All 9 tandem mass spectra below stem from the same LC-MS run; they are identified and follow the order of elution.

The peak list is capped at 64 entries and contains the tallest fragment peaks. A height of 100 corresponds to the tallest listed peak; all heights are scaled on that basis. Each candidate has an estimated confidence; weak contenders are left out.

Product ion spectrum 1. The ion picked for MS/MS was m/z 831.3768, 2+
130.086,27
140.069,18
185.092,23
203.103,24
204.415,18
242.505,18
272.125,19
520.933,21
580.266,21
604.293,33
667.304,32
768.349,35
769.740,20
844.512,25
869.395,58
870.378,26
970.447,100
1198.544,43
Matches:
* TTSSSDLTTTSSSSGSR, probability 0.90
Modified residues: none; Share of listed intensity explained: 63%; Species: Mus musculus
Peak labels: 970.45 (y10), 869.40 (y9), 1198.54 (y12), 768.35 (y8), 667.30 (y7), 203.10 (b2), 185.09 (b2-H2O), 580.27 (y6), 272.13 (b3-H2O)

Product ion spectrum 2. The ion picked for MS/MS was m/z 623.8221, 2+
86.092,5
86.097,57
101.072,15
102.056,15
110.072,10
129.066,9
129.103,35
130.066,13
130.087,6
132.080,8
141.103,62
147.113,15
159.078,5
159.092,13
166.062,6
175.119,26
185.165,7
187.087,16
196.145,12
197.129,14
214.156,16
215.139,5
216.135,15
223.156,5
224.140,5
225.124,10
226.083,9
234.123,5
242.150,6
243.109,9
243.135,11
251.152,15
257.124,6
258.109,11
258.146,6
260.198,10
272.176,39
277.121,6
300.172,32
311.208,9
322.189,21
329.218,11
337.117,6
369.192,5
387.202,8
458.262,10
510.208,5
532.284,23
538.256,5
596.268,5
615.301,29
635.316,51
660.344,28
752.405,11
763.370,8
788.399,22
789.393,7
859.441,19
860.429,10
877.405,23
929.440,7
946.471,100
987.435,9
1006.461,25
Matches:
* LWSAQQGNSVR picked at isotope +1, probability 0.90
Modified residues: none; Share of listed intensity explained: 38%
Peak labels: 946.47 (y9), 86.10 (immonium L/I), 272.18 (a2), 300.17 (b2), 660.34 (y6), 175.12 (y1), 532.28 (y5), 788.40 (y7), 859.44 (y8), 101.07 (immonium Q), 159.09 (immonium W), 387.20 (b3), 929.44 (y9-NH3), 369.19 (b3-H2O)

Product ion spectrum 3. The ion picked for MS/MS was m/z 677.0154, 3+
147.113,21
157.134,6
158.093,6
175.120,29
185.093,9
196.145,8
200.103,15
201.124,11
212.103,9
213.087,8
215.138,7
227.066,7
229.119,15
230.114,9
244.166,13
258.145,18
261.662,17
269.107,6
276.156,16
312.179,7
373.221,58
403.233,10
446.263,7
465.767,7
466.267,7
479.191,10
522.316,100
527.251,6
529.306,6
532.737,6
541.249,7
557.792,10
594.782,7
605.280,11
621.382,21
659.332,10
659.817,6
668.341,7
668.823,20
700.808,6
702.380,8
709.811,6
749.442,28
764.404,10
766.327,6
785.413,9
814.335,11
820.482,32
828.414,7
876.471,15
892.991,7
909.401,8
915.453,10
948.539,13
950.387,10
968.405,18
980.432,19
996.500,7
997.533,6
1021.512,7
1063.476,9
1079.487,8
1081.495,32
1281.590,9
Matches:
* EDNSPRDPGLQAQVPLHR, probability 0.99
Modified residues: none; Share of listed intensity explained: 46%; Species: Mus musculus
Peak labels: 522.32 (y4), 1081.50 (b10), 820.48 (y7), 175.12 (y1), 749.44 (y6), 621.38 (y5), 968.41 (b9), 261.66 (y4^2), 200.10 (int QA), 948.54 (y8), 814.34 (b7), 605.28 (b11^2), 185.09 (int SP), 1063.48 (b10-H2O), 213.09 (int DP), 541.25 (b10^2), 227.07 (b2-H2O), 312.18 (y2), 892.99 (y16^2), 532.74 (b10-NH3^2), 158.09 (y1-NH3)

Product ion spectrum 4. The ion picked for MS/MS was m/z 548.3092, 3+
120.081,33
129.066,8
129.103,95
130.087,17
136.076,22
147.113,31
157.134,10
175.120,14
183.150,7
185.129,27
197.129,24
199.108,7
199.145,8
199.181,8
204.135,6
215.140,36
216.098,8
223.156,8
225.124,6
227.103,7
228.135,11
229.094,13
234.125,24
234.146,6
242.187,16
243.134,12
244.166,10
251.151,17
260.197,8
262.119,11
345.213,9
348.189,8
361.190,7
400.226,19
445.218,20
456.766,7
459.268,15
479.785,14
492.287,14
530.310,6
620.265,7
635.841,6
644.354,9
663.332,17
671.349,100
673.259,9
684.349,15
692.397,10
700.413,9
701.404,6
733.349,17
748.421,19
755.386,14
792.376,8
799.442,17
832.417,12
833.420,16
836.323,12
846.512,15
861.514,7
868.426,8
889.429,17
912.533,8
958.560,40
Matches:
* EIINNTPLGSSELKK, probability 0.98
Modified residues: none; Share of listed intensity explained: 29%; Species: Mus musculus
Peak labels: 129.10 (y1-H2O), 958.56 (y9), 215.14 (a2), 147.11 (y1), 748.42 (y7), 130.09 (y1-NH3), 479.79 (y9^2), 243.13 (b2), 644.35 (y12^2), 861.51 (y8), 635.84 (y12-NH3^2), 530.31 (y10^2), 225.12 (b2-H2O)
Likely interfering peptide: ASQLHFAPEDSLNSK/3 at m/z 548.61, with 234.15 (y2), 348.19 (y3), 663.33 (y6), 684.35 (b6), 755.39 (b7), 792.38 (y7), 889.43 (y8)

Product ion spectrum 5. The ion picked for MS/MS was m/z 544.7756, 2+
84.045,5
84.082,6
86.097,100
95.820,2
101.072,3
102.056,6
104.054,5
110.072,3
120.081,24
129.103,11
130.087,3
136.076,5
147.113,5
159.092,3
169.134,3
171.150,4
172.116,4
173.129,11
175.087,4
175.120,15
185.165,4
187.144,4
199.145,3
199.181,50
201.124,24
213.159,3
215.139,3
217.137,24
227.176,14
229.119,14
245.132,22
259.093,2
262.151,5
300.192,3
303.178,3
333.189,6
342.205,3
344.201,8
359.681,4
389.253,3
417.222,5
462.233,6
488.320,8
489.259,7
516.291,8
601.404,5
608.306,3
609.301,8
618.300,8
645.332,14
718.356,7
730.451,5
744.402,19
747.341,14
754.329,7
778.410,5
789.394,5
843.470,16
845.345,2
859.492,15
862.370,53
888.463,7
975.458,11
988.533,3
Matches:
* LLDEEWQR, probability 0.99
Modified residues: none; Share of listed intensity explained: 51%; Species: Mus musculus
Peak labels: 86.10 (immonium L/I), 862.37 (y6), 199.18 (a2), 201.12 (int LD-CO), 175.12 (y1), 227.18 (b2), 747.34 (y5), 229.12 (int LD), 975.46 (y7), 618.30 (y4), 489.26 (y3), 102.06 (immonium E), 84.05 (immonium E-H2O), 159.09 (immonium W), 101.07 (immonium Q), 342.21 (b3), 303.18 (y2), 845.35 (y6-NH3), 259.09 (int EE)
Likely interfering peptide: MLVVEVANGR/2 at m/z 544.30, with 245.13 (b2), 344.20 (b3), 417.22 (y4), 516.29 (y5), 645.33 (y6), 744.40 (y7), 843.47 (y8)

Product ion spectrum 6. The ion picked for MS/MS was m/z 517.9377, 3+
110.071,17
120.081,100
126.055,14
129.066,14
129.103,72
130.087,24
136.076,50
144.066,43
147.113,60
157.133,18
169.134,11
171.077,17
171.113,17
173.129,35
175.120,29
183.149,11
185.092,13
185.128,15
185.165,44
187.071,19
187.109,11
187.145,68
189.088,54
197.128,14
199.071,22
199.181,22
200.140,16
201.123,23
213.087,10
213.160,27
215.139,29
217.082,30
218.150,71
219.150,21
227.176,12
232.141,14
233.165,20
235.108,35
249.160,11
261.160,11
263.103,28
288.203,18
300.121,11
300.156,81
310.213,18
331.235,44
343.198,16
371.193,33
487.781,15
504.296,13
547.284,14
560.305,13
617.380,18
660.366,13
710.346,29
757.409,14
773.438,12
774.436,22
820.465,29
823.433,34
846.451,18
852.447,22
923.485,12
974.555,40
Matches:
* DTDFVSLQEELKK, probability 0.90
Modified residues: none; Share of listed intensity explained: 28%; Species: Mus musculus
Peak labels: 120.08 (immonium F), 129.10 (y1-H2O), 147.11 (y1), 189.09 (a2), 974.56 (y8), 371.19 (int LQE), 217.08 (b2), 130.09 (y1-NH3), 774.44 (y6), 199.07 (b2-H2O), 487.78 (y8^2), 757.41 (y6-NH3)

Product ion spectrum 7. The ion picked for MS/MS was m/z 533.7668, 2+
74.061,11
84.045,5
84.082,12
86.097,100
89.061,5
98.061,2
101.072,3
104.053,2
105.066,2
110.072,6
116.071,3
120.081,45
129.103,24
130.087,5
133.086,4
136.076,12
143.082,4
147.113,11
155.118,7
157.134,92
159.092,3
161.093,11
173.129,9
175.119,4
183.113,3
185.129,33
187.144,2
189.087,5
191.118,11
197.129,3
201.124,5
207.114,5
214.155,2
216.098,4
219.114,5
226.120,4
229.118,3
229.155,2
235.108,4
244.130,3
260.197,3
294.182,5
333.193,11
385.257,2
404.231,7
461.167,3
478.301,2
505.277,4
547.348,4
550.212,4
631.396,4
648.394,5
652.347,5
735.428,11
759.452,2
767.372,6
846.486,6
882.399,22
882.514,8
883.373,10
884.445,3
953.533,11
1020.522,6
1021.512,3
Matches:
* AIDDFTAWK, probability 0.99
Modified residues: none; Share of listed intensity explained: 64%; Species: Mus musculus
Peak labels: 86.10 (immonium L/I), 157.13 (a2), 120.08 (immonium F), 185.13 (b2), 129.10 (y1-H2O), 882.40 (y7), 84.08 (immonium K-NH3), 333.19 (y2), 74.06 (immonium T), 147.11 (y1), 404.23 (y3), 767.37 (y6), 130.09 (y1-NH3), 201.12 (int ID-CO), 652.35 (y5), 505.28 (y4), 159.09 (immonium W), 229.12 (int ID)
Likely interfering peptide: IAFSTSSLLK/2 at m/z 533.81, with 260.20 (y2), 547.35 (y5), 648.39 (y6), 735.43 (y7), 953.53 (y9)

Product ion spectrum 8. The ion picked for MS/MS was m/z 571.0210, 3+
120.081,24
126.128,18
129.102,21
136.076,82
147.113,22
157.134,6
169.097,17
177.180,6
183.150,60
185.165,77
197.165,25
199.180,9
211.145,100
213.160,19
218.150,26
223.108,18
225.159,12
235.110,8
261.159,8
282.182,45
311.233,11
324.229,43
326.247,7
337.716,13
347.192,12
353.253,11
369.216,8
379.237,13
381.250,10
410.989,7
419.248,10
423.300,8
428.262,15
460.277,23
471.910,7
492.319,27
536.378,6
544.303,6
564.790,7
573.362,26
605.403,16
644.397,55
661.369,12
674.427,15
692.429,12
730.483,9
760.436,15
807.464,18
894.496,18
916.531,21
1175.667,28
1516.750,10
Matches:
* VIPILPALSYALLEAK, probability 0.99
Modified residues: none; Share of listed intensity explained: 53%; Species: Mus musculus
Peak labels: 136.08 (immonium Y), 185.17 (a2), 644.40 (y6), 282.18 (int LPA), 324.23 (int IPI), 1175.67 (y11), 492.32 (int PILPA), 218.15 (y2), 573.36 (y5), 460.28 (y4), 147.11 (y1), 129.10 (y1-H2O), 213.16 (b2), 807.46 (y7), 894.50 (y8), 605.40 (int PILPAL), 347.19 (y3), 369.22 (int PALS), 423.30 (b4), 536.38 (b5)

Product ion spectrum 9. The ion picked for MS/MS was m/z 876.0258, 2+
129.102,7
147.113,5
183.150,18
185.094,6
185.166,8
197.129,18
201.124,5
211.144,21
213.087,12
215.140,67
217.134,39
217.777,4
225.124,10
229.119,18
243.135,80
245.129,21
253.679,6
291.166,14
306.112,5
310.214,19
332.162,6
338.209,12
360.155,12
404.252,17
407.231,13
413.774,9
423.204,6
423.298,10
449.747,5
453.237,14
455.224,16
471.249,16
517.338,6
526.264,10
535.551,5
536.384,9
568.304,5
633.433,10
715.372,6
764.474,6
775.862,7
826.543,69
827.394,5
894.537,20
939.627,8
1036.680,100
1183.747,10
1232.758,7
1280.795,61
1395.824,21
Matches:
* ELIDPFPIPLVIIGSK, probability 0.99
Modified residues: none; Share of listed intensity explained: 83%; Species: Mus musculus
Peak labels: 1036.68 (y10), 243.14 (b2), 826.54 (y8), 215.14 (a2), 1280.80 (y12), 217.13 (int PF-CO), 245.13 (int PF), 211.14 (int PI), 1395.82 (y13), 310.21 (int PLV), 229.12 (int ID), 183.15 (int PI-CO), 404.25 (y4), 471.25 (b4), 453.24 (b4-H2O), 291.17 (y3), 338.21 (b3-H2O), 213.09 (int DP), 360.16 (int DPF), 1183.75 (y11), 423.30 (int IPLV), 225.12 (b2-H2O), 633.43 (int PIPLVI), 413.77 (y8^2), 536.38 (int PLVII), 939.63 (y9), 129.10 (y1-H2O), 517.34 (y5), 185.09 (int DP-CO), 715.37 (b6), 201.12 (int ID-CO), 568.30 (b5), 147.11 (y1)

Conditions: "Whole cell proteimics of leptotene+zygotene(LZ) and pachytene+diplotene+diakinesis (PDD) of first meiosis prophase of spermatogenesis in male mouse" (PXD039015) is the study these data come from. The analysed material came from Mus musculus. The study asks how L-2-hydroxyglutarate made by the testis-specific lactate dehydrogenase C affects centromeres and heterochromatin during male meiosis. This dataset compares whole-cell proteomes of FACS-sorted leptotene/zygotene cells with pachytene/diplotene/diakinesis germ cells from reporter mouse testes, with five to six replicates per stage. Digestion enzyme: trypsin. The mass spectrometer used was Q Exactive Plus, with HCD as the fragmentation method.